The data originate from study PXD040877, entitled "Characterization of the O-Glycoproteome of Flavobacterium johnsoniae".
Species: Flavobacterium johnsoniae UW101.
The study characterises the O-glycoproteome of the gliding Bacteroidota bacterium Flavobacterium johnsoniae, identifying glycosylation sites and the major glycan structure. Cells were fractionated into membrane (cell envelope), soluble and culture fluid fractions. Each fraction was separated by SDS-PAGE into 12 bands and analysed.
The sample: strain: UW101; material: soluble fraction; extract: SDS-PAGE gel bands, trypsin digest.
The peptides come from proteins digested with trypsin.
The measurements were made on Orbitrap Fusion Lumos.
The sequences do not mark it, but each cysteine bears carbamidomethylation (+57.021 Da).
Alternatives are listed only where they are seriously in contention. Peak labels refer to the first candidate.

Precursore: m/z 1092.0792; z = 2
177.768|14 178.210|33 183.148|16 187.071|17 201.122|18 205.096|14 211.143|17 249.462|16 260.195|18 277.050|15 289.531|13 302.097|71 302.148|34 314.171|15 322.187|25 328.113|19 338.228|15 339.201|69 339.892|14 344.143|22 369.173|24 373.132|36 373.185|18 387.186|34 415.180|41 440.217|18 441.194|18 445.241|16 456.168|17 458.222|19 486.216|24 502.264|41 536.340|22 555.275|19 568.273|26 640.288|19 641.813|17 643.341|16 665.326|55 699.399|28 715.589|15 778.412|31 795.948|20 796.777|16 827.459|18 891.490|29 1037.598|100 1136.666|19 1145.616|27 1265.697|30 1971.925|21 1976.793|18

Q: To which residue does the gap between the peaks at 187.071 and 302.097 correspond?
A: The gap equals 115.026 and corresponds to aspartate (D), which has a residue mass of 115.027.

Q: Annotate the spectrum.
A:
260.20 → y2
536.34 → y4
699.40 → y5
827.46 → y6
1037.60 → y8
1136.67 → y9
1265.70 → y10
187.07 → b2
302.10 → b3
415.18 → b4
486.22 → b5
387.19 → a4
458.22 → a5
314.17 → int AIE
339.20 → int PIQ
344.14 → int DDI
440.22 → int YYL
502.26 → int PIQY
568.27 → int IQYY
665.33 → int PIQYY
778.41 → int PIQYYL

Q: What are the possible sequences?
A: ADDIAFTAIEVPIQYYLLK, probability 99%

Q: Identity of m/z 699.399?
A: m/z 699.399 is identified as y5, representing the last 5 residues (YYLLK), charge 1+.

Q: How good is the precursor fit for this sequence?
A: Computed m/z 1092.0854, giving -5.6 ppm error.

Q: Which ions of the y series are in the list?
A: y2, y4, y5, y6, y8, y9 and y10.